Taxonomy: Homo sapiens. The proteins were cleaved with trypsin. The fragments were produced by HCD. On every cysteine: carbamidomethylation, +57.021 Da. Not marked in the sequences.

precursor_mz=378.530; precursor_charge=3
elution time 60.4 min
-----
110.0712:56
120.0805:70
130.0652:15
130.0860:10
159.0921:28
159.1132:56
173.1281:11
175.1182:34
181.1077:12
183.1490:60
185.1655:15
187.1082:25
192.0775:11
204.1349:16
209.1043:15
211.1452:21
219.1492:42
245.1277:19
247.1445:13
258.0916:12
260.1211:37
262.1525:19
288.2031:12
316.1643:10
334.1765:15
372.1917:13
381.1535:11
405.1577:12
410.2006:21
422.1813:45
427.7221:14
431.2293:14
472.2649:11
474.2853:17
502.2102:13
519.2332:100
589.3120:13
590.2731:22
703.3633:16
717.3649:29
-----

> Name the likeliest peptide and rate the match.
SVFPLAPCSR [high]

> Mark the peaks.
  175.1182 y1 +R
  262.1525 y2 +S
  422.1813 y3 +C
  519.2332 y4 +P
  260.1211 y4(2+)
  590.2731 y5 +A
  703.3633 y6 +L
  187.1082 b2 +SV
  334.1765 b3 +F
  431.2293 b4 +P
  245.1277 y2-NH3
  405.1577 y3-NH3
  502.2102 y4-NH3
  316.1643 b3-H2O
  159.1132 a2
  183.1490 PL-CO internal
  211.1452 PL internal
  219.1492 VF-CO internal
  247.1445 VF internal
  258.0916 PC internal
  120.0805 F immonium

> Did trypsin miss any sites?
No missed sites.